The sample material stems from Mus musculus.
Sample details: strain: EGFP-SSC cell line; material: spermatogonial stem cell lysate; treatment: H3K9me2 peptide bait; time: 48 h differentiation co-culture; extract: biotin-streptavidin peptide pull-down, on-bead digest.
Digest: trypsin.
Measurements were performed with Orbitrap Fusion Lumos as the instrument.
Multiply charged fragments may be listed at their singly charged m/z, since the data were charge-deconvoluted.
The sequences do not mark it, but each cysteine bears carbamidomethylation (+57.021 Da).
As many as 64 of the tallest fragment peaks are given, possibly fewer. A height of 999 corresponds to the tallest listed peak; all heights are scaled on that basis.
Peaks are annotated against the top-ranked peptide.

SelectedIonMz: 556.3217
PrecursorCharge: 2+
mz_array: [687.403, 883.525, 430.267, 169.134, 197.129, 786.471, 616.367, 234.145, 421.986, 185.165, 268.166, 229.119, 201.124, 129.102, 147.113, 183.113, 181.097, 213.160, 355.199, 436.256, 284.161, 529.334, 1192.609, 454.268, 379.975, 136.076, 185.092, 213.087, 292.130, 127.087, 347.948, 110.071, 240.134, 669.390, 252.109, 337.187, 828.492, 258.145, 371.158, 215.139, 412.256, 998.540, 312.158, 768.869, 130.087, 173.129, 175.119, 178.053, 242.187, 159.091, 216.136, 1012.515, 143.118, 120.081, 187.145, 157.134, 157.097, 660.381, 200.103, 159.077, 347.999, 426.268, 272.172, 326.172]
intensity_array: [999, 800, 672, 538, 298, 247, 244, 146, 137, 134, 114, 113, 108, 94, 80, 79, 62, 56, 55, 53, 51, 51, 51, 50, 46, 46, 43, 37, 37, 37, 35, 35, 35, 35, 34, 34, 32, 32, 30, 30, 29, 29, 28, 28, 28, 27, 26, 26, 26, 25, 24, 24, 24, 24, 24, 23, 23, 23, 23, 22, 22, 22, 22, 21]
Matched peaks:
m/z 147.113: y1 +K
m/z 234.145: y2 +S
m/z 430.267: y4 +PV
m/z 529.334: y5 +V
m/z 616.367: y6 +S
m/z 687.403: y7 +A
m/z 786.471: y8 +V
m/z 883.525: y9 +P
m/z 229.119: b2 +ID
m/z 326.172: b3 +P
m/z 129.102: y1-H2O
m/z 130.087: y1-NH3
m/z 216.136: y2-H2O
m/z 412.256: y4-H2O
m/z 669.390: y7-H2O
m/z 201.124: a2
m/z 159.077: int(AS)
m/z 169.134: int(PV-CO)
m/z 185.092: int(DP-CO)
m/z 197.129: int(PV)
m/z 213.087: int(DP)
m/z 240.134: int(VAS-H2O)
m/z 258.145: int(VAS)
m/z 268.166: int(PVA)
m/z 284.161: int(SVP)
m/z 312.158: int(DPV)
m/z 355.199: int(PVAS)
m/z 454.268: int(PVASV)
Best candidate: IDPVASVPVSK 99%
Formula: C50H86N12O16
Theoretical neutral mass: 1110.6285 Da
Precursor mass error: +0.3 ppm
Explained intensity: 78%
Bond coverage: 8 of 10
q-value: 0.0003
Observed mass: 1110.629 Da